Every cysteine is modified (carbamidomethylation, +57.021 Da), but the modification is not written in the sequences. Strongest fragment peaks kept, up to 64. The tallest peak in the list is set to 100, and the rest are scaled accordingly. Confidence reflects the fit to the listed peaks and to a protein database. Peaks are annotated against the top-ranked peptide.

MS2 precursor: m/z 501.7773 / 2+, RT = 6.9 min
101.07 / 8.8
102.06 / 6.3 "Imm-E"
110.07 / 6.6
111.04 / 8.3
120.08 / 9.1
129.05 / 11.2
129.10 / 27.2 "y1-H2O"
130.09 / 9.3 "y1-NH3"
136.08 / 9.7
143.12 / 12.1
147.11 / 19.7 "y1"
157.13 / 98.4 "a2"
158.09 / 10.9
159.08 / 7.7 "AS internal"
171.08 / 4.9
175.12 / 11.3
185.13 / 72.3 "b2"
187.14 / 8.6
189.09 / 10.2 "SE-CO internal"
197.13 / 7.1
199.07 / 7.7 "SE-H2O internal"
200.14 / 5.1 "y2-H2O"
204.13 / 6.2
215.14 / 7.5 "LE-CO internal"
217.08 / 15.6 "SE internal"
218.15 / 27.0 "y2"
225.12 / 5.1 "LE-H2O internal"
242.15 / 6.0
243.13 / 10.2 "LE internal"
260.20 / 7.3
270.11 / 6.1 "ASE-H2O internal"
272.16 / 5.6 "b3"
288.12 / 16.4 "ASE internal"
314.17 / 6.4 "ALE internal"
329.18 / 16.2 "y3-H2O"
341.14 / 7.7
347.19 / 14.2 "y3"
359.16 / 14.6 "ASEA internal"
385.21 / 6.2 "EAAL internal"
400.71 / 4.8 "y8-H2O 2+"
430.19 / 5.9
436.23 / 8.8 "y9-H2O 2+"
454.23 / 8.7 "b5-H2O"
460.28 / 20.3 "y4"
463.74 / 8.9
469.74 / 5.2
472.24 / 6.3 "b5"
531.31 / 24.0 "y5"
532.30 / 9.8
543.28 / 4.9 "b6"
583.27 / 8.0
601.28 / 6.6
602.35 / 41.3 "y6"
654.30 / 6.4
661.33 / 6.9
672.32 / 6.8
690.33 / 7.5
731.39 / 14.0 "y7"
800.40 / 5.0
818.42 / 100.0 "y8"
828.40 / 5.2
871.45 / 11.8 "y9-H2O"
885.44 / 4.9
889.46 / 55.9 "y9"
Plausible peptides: {"IASEAALEAK": 0.99}
Bonds covered: 9 of 9
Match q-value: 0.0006
Protein match: DOCK family protein (zizA, Q86I66)
Protein positions: 233-242
Measured neutral mass: 1001.540 Da
Order taken from the database: none

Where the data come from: The study covers Dictyostelium discoideum and Salmonella enterica subsp. enterica serovar Typhimurium str. 14028S. Protease: trypsin. Note that the data were acquired on Q Exactive with HCD fragmentation.